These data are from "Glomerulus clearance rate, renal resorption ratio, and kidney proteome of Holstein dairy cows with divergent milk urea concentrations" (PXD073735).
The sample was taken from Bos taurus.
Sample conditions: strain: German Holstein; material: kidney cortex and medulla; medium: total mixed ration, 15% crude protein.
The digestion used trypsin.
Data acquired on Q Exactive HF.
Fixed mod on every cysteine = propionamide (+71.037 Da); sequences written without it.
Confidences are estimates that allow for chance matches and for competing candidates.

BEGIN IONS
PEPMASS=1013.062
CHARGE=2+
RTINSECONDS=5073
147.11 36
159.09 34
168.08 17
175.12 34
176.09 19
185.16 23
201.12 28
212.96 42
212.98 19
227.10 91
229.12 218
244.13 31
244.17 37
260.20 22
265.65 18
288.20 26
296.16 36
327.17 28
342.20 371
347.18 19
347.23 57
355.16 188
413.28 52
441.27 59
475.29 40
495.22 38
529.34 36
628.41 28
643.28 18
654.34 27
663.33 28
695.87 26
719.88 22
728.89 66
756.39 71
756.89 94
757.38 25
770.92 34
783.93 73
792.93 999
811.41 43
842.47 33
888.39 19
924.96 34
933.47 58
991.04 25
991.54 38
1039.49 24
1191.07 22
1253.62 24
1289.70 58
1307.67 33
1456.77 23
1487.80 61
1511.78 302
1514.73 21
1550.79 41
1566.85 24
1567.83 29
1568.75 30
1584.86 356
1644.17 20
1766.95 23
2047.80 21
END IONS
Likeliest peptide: VELVPPTPAEIPTAIQSLK plus a sodium ion in place of a proton (+21.982 Da), site not determined
How sure: 0.90
Peak assignments:
* 147.11 = y1
* 201.12 = a2
* 229.12 = b2
* 260.20 = y2
* 296.16 = internal PPT
* 342.20 = b3
* 347.23 = y3
* 413.28 = a4
* 441.27 = b4
* 475.29 = y4
* 695.87 = y13++
* 783.93 = y15-H2O++
* 792.93 = y15++
* 842.47 = y16++
* 1289.70 = y12
* 1487.80 = y14
* 1566.85 = y15-H2O
* 1567.83 = y15-NH3
* 1584.86 = y15